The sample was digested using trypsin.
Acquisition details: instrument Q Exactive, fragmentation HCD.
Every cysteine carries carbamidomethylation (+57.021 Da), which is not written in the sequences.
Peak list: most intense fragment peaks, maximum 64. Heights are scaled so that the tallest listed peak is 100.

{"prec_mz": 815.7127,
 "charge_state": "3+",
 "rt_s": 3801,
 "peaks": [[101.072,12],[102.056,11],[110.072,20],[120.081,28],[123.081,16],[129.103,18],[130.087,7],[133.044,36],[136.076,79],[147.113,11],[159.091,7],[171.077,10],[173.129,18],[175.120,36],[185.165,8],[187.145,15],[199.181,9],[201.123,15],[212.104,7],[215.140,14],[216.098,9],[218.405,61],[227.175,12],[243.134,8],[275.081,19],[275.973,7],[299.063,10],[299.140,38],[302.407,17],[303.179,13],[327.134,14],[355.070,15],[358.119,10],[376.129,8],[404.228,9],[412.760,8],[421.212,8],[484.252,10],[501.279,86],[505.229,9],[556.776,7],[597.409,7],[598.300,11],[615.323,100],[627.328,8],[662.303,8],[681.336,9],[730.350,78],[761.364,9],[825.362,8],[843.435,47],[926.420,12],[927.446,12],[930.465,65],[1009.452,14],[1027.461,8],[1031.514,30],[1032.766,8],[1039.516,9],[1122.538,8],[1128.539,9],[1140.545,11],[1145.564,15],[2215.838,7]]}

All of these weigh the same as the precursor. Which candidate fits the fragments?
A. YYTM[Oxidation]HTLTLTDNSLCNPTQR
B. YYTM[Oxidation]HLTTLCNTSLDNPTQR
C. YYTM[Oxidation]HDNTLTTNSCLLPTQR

It is B, YYTM[Oxidation]HLTTLCNTSLDNPTQR. Matched ions (b and y): 9 for A, 15 for B and 5 for C.

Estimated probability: 0.99
Peaks accounted for:
imm Q	101.072
imm H	110.072
imm C(cam)	133.044
imm Y	136.076
int. SL-CO	173.129
y1	175.120
int. LT-CO	187.145
int. SL	201.123
int. NP	212.104
int. LT	215.140
int. NT	216.098
int. CN	275.081
a2	299.140
y2	303.179
b2	327.134
int. CNT-H2O	358.119
int. CNT	376.129
y3	404.228
y4-NH3	484.252
y4	501.279
b8-H2O^2+	505.229
y5-NH3	598.300
y5	615.323
y6	730.350
y19^3+	761.364
b6	825.362
y7	843.435
b7	926.420
y16-NH3^2+	927.446
y8	930.465
b8-H2O	1009.452
b8	1027.461
y9	1031.514
b9-H2O	1122.538
y10-NH3	1128.539
b9	1140.545
y10	1145.564